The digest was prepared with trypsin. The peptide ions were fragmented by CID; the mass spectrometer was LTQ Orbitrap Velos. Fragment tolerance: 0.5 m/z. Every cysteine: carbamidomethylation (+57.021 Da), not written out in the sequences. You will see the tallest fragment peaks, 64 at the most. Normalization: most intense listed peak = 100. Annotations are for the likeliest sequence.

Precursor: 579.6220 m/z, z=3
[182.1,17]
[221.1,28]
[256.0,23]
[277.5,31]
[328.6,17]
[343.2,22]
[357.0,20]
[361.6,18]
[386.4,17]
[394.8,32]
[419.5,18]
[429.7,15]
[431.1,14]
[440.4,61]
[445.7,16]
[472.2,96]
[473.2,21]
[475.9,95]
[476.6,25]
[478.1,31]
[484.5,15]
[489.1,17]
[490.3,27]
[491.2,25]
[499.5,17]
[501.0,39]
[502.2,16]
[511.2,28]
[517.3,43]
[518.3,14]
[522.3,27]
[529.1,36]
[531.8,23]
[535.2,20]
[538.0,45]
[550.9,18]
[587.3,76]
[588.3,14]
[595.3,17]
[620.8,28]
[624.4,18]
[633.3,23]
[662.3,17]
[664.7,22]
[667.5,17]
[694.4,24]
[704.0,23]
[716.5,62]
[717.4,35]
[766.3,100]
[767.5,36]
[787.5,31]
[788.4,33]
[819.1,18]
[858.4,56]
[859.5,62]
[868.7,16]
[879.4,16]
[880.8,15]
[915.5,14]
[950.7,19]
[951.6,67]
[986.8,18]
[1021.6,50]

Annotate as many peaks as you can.
* 472.2 = y4
* 587.3 = y5
* 716.5 = y6
* 787.5 = y7
* 858.4 = y8
* 429.7 = y8²⁺
* 766.3 = b6
* 879.4 = b7
* 440.4 = b7²⁺
* 475.9 = b8²⁺
* 1021.6 = b9
* 633.3 = b11²⁺
* 624.4 = b11-H2O²⁺
* 511.2 = a4 or b9²⁺
* 473.2 = y4 iso1
* 588.3 = y5 iso1
* 717.4 = y6 iso1
* 767.5 = b6 iso1

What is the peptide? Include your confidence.
  DM(ox)IYQVLAAEDPSLR (99%)